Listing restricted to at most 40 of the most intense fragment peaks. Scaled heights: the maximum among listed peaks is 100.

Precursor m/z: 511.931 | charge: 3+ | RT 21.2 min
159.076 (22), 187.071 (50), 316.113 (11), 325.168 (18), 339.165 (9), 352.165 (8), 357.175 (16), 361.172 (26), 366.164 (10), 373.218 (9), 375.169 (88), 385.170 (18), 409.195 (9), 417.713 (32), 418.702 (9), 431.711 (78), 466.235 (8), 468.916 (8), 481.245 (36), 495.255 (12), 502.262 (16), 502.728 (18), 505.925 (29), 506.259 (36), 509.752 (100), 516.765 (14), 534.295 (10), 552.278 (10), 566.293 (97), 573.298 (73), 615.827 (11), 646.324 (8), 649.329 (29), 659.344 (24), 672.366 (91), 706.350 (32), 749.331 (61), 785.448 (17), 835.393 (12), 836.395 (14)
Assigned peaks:
b7-H2O^2: 366.164
y3: 373.218
b7^2: 375.169
b8^2: 431.711
y13^3: 468.916
b9^2: 481.245
y4: 502.262
precursor-H2O^3: 505.925
precursor-H2O^3 isotope: 506.259
b10^2: 516.765
y5: 573.298
y6: 672.366
b7: 749.331
y7: 785.448
Assignment: EDRPGGHIVAETPR
Confidence: probable, 90%
Monoisotopic mass: 1532.7696 Da
Explained intensity: 48%
Residues whose order the peaks leave open: D2-H7, T12-R14

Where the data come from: Experimental condition: run type: standard. Fragmentation type: HCD. The sample consists of synthetic peptides.